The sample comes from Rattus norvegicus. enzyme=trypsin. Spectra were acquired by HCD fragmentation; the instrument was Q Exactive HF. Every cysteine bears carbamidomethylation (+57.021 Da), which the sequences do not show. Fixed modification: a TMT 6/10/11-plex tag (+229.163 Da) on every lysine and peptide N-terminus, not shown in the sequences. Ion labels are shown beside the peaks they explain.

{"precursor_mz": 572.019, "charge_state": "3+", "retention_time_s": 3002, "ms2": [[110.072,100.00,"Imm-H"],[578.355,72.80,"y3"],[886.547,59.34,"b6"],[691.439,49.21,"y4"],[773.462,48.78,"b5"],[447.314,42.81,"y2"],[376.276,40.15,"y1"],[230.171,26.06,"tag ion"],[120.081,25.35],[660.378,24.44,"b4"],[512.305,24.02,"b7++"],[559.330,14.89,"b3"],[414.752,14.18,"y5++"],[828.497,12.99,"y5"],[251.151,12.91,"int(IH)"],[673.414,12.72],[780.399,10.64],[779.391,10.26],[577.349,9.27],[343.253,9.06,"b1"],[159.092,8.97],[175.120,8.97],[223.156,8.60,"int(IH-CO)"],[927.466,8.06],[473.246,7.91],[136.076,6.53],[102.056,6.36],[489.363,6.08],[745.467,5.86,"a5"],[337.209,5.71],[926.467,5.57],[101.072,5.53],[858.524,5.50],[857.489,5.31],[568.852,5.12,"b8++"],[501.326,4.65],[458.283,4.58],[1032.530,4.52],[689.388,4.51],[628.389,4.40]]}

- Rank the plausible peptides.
  1) ITDTLIHLMAK 0.99

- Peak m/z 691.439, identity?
  m/z 691.439 is labelled y4, which refers to the last 4 residues (LMAK), charge 1+.

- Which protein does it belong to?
  Estrogen receptor (Esr1, A6KIM0), residues 547 to 557.